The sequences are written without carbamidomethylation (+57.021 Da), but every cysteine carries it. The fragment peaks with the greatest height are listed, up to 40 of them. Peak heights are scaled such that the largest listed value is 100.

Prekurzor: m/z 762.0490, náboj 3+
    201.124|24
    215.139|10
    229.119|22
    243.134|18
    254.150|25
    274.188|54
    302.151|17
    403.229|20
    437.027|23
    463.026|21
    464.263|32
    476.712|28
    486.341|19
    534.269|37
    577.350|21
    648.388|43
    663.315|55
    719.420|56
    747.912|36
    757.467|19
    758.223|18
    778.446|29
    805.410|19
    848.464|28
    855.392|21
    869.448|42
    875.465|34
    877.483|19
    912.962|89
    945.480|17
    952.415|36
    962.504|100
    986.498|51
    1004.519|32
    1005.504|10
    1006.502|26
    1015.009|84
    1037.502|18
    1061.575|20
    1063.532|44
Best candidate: GTPGFSGADLANLVNEAALFAAR + a sodium ion in place of a proton (+21.982 Da) (site open)
Posterior probability: 0.90
Observed mass: 2283.125 Da
Peak annotations: 464.263 is y4; 577.350 is y5; 648.388 is y6; 719.420 is y7; 848.464 is y8; 962.504 is y9; 1061.575 is y10; 805.410 is y15^2; 869.448 is y17^2; 912.962 is y18^2; 986.498 is y19^2; 1015.009 is y20^2; 1063.532 is y21^2; 945.480 is y9-NH3; 1006.502 is y20-NH3^2; 302.151 is internal PGF

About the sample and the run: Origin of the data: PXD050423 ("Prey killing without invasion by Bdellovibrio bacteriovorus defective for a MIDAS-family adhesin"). Proteomics of empty E. coli prey bdelloplasts left after predation by a Bdellovibrio bacteriovorus mutant lacking the MIDAS adhesin gene bd0875. The aim was to show that predator proteins secreted during failed invasion remain in the dead prey. A single enriched sample was analysed. Sample details: organism: Escherichia coli prey with Bdellovibrio bacteriovorus predator; strain: B. bacteriovorus HD100 Δbd0875 on E. coli S17-1; material: empty bdelloplasts enriched by Percoll gradient; genotype: predator deletion of bd0875 (MIDAS adhesin). For digestion, trypsin was used. Note that the data were acquired on Q Exactive with HCD fragmentation.